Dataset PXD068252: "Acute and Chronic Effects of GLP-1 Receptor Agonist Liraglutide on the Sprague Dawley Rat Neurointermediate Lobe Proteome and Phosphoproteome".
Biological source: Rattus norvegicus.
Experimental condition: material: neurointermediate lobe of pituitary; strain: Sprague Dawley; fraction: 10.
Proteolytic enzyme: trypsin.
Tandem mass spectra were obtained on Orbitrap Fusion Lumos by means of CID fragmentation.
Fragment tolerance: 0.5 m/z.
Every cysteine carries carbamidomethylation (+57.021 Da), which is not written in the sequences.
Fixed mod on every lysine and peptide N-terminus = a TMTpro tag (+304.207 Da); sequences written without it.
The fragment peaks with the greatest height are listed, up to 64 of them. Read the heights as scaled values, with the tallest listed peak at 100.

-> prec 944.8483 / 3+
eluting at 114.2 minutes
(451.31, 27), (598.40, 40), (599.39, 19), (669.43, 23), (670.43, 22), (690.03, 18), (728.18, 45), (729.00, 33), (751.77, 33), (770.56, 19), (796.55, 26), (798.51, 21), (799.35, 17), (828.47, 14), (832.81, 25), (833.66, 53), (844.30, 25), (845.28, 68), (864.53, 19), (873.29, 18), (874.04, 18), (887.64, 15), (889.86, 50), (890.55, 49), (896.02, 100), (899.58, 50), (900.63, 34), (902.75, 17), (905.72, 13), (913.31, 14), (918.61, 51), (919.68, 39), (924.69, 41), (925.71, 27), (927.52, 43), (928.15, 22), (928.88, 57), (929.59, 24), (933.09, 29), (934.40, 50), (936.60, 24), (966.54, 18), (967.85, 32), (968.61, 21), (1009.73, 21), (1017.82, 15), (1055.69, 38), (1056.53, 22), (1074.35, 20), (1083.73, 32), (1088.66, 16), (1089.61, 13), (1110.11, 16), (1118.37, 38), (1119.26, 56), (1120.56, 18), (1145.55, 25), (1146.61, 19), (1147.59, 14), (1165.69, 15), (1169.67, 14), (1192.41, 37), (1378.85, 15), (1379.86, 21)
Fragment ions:
m/z 451.31: y(1) +K
m/z 598.40: y(2) +F
m/z 669.43: y(3) +A
m/z 798.51: y(4) +E
m/z 899.58: y(5) +T
m/z 1055.69: y(7) +GV
m/z 1378.85: y(10) +PIL
m/z 690.03: y(10) 2+
m/z 873.29: y(14) 2+
m/z 828.47: b(4)
m/z 1088.66: b(6) +EM
m/z 1145.55: b(7) +G
m/z 728.18: b(10) 2+ +PPD
m/z 832.81: b(12) 2+ +PI
m/z 889.86: b(13) 2+ +L
m/z 967.85: b(15) 2+ +GV
m/z 1118.37: b(18) 2+ +TEA
m/z 929.59: y(15)-H2O 2+ or a(5)
m/z 599.39: y(2) iso1
m/z 900.63: y(5) iso1
m/z 1056.53: y(7) iso1
m/z 1089.61: b(6) iso1
m/z 1146.61: b(7) iso1
What it could be:
#1 WTHVEMGPPDPILGVTEAFK (confidence 99%)
Mods: only the fixed ones | Elemental formula: C119[13C]14H204N26[15N]4O35S | Monoisotopic mass: 2831.5177 Da | Mass error: +1.9 ppm | Explained intensity: 33% | Bond coverage: 11 of 19 | Precursor neutral mass: 2831.523 Da | Termini: one end was not made by the enzyme